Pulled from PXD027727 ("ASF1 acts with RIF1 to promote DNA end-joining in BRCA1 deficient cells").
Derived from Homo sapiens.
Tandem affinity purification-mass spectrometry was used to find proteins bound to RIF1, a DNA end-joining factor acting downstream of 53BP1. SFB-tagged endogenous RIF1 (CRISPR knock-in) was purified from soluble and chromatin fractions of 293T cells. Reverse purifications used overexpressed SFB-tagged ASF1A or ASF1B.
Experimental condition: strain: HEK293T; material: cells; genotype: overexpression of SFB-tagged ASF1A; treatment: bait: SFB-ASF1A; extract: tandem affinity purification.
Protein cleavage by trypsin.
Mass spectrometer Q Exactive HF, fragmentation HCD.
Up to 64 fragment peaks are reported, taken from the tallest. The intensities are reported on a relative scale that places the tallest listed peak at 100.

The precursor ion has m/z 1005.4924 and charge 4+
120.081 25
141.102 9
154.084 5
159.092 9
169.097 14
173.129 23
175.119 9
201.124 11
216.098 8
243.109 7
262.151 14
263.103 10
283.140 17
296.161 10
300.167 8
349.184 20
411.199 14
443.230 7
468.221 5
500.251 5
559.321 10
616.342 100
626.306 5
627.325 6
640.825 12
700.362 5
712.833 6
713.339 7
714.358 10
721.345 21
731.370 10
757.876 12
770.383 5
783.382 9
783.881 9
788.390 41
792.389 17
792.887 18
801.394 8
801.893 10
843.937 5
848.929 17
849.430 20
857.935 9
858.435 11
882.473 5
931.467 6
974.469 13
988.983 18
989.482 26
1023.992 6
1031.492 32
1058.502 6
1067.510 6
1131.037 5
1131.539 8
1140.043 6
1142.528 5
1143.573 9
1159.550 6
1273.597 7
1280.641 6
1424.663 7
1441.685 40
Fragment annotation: y1 at 175.119, y2 at 262.151, y3 at 349.184, y5 at 559.321, y6 at 616.342, y7 at 731.370, y8 at 788.390, y9 at 974.469, y10 at 1031.492, y11 at 1159.550, y12 at 1273.597, y14 at 1441.685, y14²⁺ at 721.345, b2 at 201.124, b7 at 700.362, b16²⁺ at 857.935, y8-H2O at 770.383, y11-NH3 at 1142.528, y14-NH3 at 1424.663, y14-NH3²⁺ at 712.833, b16-H2O²⁺ at 848.929, b24-H2O²⁺ at 1280.641, a2 at 173.129, PA-CO internal at 141.102, PA internal at 169.097, SQ internal at 216.098, NQ internal at 243.109, FD internal at 263.103, PAN internal at 283.140, PPT internal at 296.161, PANQ internal at 411.199, PPTF internal at 443.230, PANQG internal at 468.221, PPTFG internal at 500.251, immonium F at 120.081, immonium W at 159.092, y14-NH3²⁺ iso1 at 713.339, b16-H2O²⁺ iso1 at 849.430, b16²⁺ iso1 at 858.435
Top hit: SLPPTFGPATLFNHFSSLFDSSQVPANQGWGDGPLSSR
Confidence: good
PTMs: none | Precursor mass error: +3.0 ppm | Share of listed intensity explained: 72% | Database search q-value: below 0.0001 | Protein: Ankyrin repeat and KH domain-containing protein 1 (ANKHD1, Q8IWZ3) | Organism: Homo sapiens | Measured neutral mass: 4017.940 Da | Residues the ladder does not order: S1-L2, P3-G7, P8-S16, S17-V24, P25-A26, P34-L35